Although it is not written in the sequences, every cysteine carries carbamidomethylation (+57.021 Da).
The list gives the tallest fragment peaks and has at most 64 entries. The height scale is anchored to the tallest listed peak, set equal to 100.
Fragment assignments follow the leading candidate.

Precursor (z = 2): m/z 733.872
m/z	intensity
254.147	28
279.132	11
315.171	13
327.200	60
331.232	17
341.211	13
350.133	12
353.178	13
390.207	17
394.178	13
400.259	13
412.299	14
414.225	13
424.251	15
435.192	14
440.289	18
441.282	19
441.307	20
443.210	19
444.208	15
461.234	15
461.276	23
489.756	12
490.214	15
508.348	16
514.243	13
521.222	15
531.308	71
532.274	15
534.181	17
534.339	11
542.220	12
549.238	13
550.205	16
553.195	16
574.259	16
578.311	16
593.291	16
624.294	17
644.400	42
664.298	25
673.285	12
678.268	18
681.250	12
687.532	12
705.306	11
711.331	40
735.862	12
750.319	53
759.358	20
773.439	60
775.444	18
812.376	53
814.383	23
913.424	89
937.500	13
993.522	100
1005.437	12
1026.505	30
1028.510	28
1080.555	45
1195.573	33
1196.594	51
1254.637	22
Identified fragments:
  331.232 y3 +IAK
  531.308 y5 +AE
  644.400 y6 +I
  773.439 y7 +E
  993.522 y9 +GY
  1080.555 y10 +S
  1195.573 y11 +D
  532.274 y10-NH3^2+
  254.147 b3-H2O
  350.133 internal GYE
  443.210 internal EIAE
Suggested sequence: GTIDSGYEIAEIAK
Confidence: very high, 99%
Modified residues: none; Formula: C64H103N15O24; Matched intensity: 29%; Bonds covered: 7 of 13; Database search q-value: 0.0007; Measured neutral mass: 1465.729 Da; Order not shown by the fragments: G1-I3, G6-Y7, A10-E11, I12-K14
Likely co-fragmented peptide: LVNLLTTSYNEAK, 2+, precursor 733.40. Ions: b3 327.200, y4 461.234, y5 624.294, y6 711.331, y7 812.376, y8 913.424, y9 1026.505

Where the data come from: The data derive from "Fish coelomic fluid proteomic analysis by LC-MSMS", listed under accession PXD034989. Peptides were produced with trypsin as the protease. Instrument used: timsTOF Pro.